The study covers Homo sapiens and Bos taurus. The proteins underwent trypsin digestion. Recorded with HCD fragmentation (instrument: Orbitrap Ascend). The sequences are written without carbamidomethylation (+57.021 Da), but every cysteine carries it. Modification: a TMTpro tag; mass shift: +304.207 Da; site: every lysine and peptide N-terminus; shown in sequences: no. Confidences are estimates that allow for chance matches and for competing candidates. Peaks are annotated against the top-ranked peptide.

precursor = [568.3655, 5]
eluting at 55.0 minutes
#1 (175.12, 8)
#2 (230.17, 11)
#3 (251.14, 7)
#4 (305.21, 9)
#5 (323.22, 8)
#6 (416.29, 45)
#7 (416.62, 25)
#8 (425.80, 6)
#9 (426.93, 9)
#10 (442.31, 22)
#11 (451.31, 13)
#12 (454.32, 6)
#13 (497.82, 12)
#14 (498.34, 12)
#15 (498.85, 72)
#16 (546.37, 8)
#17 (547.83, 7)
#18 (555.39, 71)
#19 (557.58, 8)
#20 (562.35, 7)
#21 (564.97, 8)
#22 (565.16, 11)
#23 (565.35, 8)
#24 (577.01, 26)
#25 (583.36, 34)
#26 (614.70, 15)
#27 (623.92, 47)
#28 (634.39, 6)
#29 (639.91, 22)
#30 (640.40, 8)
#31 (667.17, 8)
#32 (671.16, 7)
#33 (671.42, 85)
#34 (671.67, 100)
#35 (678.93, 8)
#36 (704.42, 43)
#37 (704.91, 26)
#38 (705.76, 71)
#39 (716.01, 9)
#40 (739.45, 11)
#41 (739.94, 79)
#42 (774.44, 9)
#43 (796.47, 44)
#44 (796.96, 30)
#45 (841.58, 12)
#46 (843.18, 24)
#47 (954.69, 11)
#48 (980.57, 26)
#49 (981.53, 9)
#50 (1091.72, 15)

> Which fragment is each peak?
451.31 y1
442.31 y2++
498.85 y3++
555.39 y4++
623.92 y5++
416.29 y5+++
425.80 b2++
454.32 b3++
497.82 b4++
583.36 b6++
639.91 b7++
704.42 b8++
739.94 b9++
796.47 b10++
577.01 b11+++
614.70 b12+++
564.97 p-NH3^5
305.21 whole tag

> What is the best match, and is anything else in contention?
- LKGSGNLEAIHIIKK, 99%